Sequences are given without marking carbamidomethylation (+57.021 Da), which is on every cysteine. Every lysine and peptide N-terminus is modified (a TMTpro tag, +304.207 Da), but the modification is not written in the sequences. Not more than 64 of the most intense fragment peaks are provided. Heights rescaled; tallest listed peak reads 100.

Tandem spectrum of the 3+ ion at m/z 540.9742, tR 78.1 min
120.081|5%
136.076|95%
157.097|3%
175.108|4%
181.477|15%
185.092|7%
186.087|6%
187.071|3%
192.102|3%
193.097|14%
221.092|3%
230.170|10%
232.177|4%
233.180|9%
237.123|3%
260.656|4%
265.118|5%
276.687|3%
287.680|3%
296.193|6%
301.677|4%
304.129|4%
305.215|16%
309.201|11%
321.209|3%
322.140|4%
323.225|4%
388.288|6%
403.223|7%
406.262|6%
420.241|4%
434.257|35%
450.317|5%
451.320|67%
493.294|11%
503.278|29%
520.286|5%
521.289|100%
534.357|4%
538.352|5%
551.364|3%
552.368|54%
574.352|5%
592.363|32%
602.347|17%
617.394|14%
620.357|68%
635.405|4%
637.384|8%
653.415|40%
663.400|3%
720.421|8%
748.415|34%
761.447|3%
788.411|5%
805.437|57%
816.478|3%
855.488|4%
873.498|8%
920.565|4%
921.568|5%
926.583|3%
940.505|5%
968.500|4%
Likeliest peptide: ESVQGYTTK
Probability: 0.99
Modified residues: only the fixed ones; Elemental formula: C59[13C]14H119N13[15N]4O23; Calculated monoisotopic mass: 1619.9016 Da; Mass error: -0.5 ppm; Explained intensity: 81%; Cleavages seen: 8 of 8; Neutral mass: 1619.901 Da; Order not fixed by the main ion series: none
Fragment assignments:
immonium Y	136.076
QG internal	186.087
GY-CO internal	193.097
GY internal	221.092
YT-CO internal	237.123
YT internal	265.118
y2++	276.687
GYT-H2O internal	304.129
tag ion	305.215
GYT internal	322.140
a1	406.262
b1	434.257
y1	451.320
a2	493.294
b2-H2O	503.278
b2	521.289
y2-H2O	534.357
y2	552.368
a3	592.363
b3-H2O	602.347
b3	620.357
y3-H2O	635.405
y3	653.415
a4	720.421
b4	748.415
b5-NH3	788.411
b5	805.437
y4	816.478
y5-H2O	855.488
y5	873.498
a6	940.505
b6	968.500

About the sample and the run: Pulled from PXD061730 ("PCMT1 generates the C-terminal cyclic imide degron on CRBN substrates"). The study's record names Homo sapiens and Mus musculus. Experimental condition: run type: fraction series; material: hippocampus; tmt channels: wild type and Crbn knockout mice (4 each); fraction: 4. The sample was digested using trypsin. Instrument: Orbitrap Eclipse, HCD.